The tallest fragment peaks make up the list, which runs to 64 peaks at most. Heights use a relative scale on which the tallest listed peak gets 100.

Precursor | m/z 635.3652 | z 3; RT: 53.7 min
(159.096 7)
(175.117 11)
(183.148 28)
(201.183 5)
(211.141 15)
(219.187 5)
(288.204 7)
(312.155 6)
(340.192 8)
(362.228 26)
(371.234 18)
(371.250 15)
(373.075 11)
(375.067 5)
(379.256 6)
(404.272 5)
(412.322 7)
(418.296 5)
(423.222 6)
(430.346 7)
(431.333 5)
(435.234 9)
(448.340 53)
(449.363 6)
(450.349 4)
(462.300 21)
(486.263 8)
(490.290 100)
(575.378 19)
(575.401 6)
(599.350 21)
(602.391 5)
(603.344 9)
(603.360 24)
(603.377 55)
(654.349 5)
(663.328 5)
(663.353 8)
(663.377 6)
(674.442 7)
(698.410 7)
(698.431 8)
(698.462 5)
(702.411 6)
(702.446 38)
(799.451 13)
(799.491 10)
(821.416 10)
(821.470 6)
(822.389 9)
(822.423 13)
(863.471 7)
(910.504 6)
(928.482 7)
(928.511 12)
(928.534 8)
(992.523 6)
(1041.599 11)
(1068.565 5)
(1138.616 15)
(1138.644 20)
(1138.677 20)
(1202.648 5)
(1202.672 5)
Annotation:
175.117,y1 +R
288.204,y2 +L
435.234,y3 +M(+15.99)
663.353,y5 +LD
863.471,y7 +TV
992.523,y8 +E
1202.648,y10 +PL
362.228,b1 +(+304.21)-G
490.290,b2 +Q
603.377,b3 +L
702.446,b4 +V
799.491,b5 +P
599.350,y5-CH4SO
928.511,y8-CH4SO
1041.599,y9-CH4SO
1138.644,y10-CH4SO
462.300,a2
575.378,a3
Rank 1: (+304.21)-GQLVPLETVLDM(+15.99)LR (prob. 99%)
Error: -0.9 ppm
Source protein: Adenylate kinase isoenzyme 1 (AK1, A0ABI8ALV9)
Location: 99-112
Organism: Felis catus

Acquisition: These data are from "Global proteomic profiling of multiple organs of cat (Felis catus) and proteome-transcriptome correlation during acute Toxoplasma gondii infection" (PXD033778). Derived from Felis catus. The sample: time: 7 days post-infection. The protein sample was treated with trypsin for digestion. The spectra were recorded on TripleTOF 5600.